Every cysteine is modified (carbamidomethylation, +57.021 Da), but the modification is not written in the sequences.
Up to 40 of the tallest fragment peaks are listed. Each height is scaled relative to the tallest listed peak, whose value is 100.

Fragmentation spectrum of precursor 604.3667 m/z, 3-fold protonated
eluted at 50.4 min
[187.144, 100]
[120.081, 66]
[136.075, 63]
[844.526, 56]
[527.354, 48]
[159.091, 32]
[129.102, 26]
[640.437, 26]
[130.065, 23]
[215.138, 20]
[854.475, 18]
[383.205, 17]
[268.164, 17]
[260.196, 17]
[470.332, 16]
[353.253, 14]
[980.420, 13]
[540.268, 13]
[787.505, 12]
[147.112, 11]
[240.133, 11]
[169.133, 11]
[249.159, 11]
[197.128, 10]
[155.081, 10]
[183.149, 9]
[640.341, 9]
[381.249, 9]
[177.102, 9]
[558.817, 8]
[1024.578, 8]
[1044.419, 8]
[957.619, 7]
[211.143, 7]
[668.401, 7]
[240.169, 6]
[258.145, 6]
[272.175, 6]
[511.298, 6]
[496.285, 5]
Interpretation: TIEKPVWLGFLGPIIK
Est. probability: 99%
PTMs: none
Share of listed intensity explained: 74%
Protein match: Ceruloplasmin (CP, P00450)
Residues: 83-98
Taxon: Homo sapiens
Assignments: {"imm. F": 120.081, "y1-H2O": 129.102, "y1": 147.112, "internal GP": 155.081, "imm. W": 159.091, "internal PI-CO": 183.149, "y3++": 187.144, "b2-H2O": 197.128, "internal PI": 211.143, "b2": 215.138, "internal EK-H2O": 240.133, "internal EK": 258.145, "y2": 260.196, "internal LGP": 268.164, "internal LGPI": 381.249, "internal PVW": 383.205, "y4": 470.332, "internal KPVW": 511.298, "y5": 527.354, "y6": 640.437, "b6": 668.401, "y7": 787.505, "y8": 844.526, "b7": 854.475, "y9": 957.619, "b9": 1024.578}

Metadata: The origin of the sample is Homo sapiens. Experimental condition: material: urine; clinical group: healthy; extract: protein fraction (ultrafiltration retentate, digested); fraction: fraction 7-9; method: LC-MS/MS, Q Exactive. Fragmented using HCD.